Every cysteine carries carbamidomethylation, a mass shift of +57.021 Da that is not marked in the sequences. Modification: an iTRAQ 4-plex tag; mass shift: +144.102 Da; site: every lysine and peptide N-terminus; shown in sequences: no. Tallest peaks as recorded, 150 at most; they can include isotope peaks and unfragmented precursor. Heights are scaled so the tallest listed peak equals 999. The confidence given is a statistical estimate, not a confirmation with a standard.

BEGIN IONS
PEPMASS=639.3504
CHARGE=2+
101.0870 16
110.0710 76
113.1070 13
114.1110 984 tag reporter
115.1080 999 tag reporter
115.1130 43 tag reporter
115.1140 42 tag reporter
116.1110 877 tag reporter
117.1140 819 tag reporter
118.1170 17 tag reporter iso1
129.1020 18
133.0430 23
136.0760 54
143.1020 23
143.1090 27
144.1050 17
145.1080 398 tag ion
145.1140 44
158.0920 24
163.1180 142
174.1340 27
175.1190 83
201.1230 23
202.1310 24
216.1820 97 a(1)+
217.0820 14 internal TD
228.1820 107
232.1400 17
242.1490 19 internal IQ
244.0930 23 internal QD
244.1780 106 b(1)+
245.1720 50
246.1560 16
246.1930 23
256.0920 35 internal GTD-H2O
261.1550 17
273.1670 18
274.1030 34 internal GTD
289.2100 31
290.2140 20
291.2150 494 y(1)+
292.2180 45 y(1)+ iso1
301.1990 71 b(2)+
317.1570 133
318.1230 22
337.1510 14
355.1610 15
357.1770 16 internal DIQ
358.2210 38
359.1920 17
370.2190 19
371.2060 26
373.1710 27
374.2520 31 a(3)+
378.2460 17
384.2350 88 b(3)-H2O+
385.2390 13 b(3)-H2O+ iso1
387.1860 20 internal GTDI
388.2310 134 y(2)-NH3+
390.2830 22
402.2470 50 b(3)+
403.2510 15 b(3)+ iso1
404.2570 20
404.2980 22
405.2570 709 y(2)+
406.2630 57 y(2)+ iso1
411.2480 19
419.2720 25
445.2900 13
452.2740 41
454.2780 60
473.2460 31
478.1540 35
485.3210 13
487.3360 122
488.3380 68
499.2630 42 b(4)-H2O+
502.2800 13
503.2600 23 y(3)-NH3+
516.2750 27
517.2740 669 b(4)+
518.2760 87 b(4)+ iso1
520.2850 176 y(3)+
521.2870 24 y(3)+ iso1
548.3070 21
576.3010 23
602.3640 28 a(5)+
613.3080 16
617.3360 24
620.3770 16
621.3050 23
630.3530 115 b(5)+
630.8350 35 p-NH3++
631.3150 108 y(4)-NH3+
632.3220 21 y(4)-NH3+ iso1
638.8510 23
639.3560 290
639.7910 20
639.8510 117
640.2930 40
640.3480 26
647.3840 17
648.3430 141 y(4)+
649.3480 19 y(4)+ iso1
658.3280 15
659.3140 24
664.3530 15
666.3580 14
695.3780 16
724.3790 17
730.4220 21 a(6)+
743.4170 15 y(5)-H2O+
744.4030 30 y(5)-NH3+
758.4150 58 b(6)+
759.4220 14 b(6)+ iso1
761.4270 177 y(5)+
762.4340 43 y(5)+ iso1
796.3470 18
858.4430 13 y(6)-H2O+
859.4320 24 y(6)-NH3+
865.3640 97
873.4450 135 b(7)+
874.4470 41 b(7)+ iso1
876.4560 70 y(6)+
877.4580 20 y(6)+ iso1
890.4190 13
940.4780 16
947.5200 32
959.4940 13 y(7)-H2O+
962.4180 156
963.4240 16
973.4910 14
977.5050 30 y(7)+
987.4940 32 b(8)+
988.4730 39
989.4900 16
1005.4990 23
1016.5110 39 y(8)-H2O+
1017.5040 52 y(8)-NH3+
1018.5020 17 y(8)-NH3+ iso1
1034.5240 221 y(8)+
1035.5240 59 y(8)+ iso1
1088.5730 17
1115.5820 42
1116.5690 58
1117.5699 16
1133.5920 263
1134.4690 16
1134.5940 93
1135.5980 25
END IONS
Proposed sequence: VGTDIQDNK, 99%
PTMs: only the fixed ones | Explained intensity: 72% | Backbone bonds with an ion: 8 of 8 | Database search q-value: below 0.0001 | Protein match: Farnesyl pyrophosphate synthase (Fdps, Q920E5) | Order not shown by the fragments: none

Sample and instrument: Taxonomy: Mus musculus. Protease for the digest: trypsin. Spectra from Q Exactive.